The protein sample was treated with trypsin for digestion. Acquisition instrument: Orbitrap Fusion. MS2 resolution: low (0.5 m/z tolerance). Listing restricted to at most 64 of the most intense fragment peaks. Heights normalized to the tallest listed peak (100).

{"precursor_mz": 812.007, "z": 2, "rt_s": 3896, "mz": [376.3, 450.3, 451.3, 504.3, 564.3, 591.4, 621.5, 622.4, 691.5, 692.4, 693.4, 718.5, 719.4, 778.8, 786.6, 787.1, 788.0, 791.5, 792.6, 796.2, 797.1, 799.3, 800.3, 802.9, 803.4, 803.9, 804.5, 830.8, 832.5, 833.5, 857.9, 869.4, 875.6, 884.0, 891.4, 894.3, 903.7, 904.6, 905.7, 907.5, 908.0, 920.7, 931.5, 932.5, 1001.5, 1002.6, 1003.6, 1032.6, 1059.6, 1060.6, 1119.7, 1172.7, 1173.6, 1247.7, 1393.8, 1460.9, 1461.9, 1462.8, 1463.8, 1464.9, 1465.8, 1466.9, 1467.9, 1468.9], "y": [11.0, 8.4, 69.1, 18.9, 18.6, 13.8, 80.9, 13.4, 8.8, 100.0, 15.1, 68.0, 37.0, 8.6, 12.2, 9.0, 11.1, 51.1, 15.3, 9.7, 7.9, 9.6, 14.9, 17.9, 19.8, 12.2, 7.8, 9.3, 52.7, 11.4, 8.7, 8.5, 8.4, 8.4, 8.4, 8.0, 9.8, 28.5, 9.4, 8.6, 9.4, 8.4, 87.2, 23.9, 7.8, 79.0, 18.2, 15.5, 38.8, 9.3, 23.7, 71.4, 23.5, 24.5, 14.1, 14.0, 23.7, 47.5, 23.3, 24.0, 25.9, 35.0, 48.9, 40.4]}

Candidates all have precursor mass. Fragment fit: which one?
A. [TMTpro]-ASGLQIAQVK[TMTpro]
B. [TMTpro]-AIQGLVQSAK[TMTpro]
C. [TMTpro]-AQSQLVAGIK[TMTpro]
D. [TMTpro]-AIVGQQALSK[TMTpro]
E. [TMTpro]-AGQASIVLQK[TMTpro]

The answer is C, [TMTpro]-AQSQLVAGIK[TMTpro]. b and y ions that find a matching peak: 4 for A, 6 for B, 18 for C, 4 for D and 10 for E.

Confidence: 99%
Annotated peaks:
| m/z | ion |
|---|---|
| 451.3 | y1+ +K[TMTpro] |
| 564.3 | y2+ +I |
| 621.5 | y3+ +G |
| 692.4 | y4+ +A |
| 791.5 | y5+ +V |
| 904.6 | y6+ +L |
| 1032.6 | y7+ +Q |
| 1119.7 | y8+ +S |
| 1247.7 | y9+ +Q |
| 376.3 | b1+ +[TMTpro]-A |
| 504.3 | b2+ +Q |
| 591.4 | b3+ +S |
| 832.5 | b5+ +QL |
| 931.5 | b6+ +V |
| 1002.6 | b7+ +A |
| 1059.6 | b8+ +G |
| 1172.7 | b9+ +I |
| 691.5 | a4+ |
| 802.9 | p-H2O++ |
| 622.4 | y3+ 13C |
| 693.4 | y4+ 13C |
| 792.6 | y5+ 13C |
| 833.5 | b5+ 13C |
| 905.7 | y6+ 13C |
| 932.5 | b6+ 13C |
| 1003.6 | b7+ 13C |
| 1060.6 | b8+ 13C |
| 1173.6 | b9+ 13C |